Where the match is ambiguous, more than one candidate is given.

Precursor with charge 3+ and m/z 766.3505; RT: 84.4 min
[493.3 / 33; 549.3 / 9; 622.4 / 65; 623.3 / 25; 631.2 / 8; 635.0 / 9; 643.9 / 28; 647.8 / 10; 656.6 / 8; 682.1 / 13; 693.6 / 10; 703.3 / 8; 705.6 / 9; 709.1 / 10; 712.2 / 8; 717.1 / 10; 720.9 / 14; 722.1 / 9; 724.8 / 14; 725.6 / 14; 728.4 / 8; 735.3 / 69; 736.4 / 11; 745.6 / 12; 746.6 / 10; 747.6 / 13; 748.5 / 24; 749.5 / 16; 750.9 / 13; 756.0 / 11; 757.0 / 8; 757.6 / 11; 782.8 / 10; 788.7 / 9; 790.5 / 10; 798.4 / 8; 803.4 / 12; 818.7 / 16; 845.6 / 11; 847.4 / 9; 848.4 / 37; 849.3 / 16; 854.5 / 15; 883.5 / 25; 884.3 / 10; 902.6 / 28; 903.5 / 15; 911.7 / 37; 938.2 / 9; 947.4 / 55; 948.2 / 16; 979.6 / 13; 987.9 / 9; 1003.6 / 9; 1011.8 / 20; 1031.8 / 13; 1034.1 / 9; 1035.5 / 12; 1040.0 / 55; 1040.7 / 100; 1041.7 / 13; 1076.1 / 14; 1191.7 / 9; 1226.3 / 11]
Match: FAGEANEESTLDYLLENFGR + a sodium ion in place of a proton (+21.982 Da) (site open) [0.90]
Protein's organism: Trypanosoma brucei
Annotation:
y4: 493.3
y5: 622.4
y5 M+1: 623.3
b12^2: 643.9
y11^2: 682.1
y6: 735.3
y6 M+1: 736.4
y7 or b8: 848.4
y14^2: 854.5
y15^2: 911.7
y17^2 or y8: 1011.8
y18^2: 1040.0

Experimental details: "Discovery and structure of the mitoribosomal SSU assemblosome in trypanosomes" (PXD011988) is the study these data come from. Biological source: Trypanosoma brucei brucei TREU927. Reduction (TCEP), alkylation (iodoacetamide), Lys-C and trypsin digestion, Sep-Pak tC18 cleanup; LC-MS/MS on LTQ Orbitrap Elite, 120,000 resolution MS1, ion trap fragmentation. Sample details: strain: TREU927; material: affinity-purified mitoribosomal small subunit assembly intermediate. Proteins were subjected to digestion with trypsin. Data were collected on LTQ Orbitrap Elite. Fragment masses are of low resolution, good to about 0.5 m/z.